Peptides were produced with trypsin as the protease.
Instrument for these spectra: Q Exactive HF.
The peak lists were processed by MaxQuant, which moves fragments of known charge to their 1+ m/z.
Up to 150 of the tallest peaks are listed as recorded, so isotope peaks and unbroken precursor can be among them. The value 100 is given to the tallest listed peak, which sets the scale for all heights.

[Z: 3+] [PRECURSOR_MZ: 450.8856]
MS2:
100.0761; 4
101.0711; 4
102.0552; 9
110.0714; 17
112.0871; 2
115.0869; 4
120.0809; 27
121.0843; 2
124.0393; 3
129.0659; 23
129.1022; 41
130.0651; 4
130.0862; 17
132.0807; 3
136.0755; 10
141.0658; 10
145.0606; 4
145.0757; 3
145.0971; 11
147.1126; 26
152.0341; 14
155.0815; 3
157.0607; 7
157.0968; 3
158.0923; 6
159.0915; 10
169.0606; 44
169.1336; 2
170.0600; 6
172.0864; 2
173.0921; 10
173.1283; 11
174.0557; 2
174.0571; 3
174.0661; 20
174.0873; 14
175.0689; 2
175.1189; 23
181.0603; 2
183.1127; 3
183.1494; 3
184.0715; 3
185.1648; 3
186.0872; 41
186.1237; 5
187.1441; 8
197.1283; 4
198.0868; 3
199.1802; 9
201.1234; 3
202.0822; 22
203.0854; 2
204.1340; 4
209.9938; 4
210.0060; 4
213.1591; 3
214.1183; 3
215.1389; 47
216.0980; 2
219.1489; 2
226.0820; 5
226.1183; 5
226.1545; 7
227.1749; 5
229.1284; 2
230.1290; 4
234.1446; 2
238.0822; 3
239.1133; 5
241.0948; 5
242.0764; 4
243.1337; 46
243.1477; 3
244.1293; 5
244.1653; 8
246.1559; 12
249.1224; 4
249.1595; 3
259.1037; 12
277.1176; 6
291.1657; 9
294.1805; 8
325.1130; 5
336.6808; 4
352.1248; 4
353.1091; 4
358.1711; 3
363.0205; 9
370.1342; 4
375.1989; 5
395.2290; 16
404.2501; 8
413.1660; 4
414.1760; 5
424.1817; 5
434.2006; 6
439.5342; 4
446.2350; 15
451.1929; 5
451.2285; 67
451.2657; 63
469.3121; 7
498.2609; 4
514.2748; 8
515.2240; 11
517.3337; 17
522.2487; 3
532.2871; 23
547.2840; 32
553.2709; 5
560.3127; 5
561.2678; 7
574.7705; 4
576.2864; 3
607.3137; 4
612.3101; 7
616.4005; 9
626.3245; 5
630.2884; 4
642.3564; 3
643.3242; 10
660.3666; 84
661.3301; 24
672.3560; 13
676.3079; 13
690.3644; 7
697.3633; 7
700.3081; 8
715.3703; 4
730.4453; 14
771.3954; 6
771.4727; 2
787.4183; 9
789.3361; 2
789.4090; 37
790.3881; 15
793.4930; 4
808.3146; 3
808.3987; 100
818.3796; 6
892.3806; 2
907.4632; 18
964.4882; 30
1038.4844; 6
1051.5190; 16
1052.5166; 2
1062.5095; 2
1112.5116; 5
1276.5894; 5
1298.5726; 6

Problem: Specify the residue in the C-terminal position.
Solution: Lysine (K).

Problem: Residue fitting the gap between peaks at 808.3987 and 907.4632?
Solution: The residue mass of valine (V) is 99.0684, which matches the gap of 99.0645.

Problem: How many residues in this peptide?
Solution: 12 amino acid residues.

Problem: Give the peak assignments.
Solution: [(147.11, "y1 +K"), (294.18, "y2 +F"), (395.23, "y3 +T"), (532.29, "y4 +H"), (661.33, "y5 +E"), (808.40, "y6 +F"), (907.46, "y7 +V"), (964.49, "y8 +G"), (1051.52, "y9 +S"), (186.09, "b2 +GQ"), (129.10, "y1-H2O"), (130.09, "y1-NH3"), (514.27, "y4-H2O"), (643.32, "y5-H2O"), (790.39, "y6-H2O"), (574.77, "y10-NH3++"), (1276.59, "y11-NH3"), (169.06, "b2-NH3"), (370.13, "b4-NH3"), (158.09, "a2"), (226.12, "int. SGV-H2O"), (241.09, "int. NSG-H2O"), (244.13, "int. SGV"), (259.10, "int. NSG"), (358.17, "int. NSGV"), (414.18, "int. FEH"), (515.22, "int. FEHT"), (101.07, "imm. Q"), (102.06, "imm. E"), (110.07, "imm. H"), (120.08, "imm. F"), (121.08, "imm. F 13C"), (1052.52, "y9 13C")]

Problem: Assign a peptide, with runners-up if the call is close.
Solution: GQNSGVFEHTFK - 99%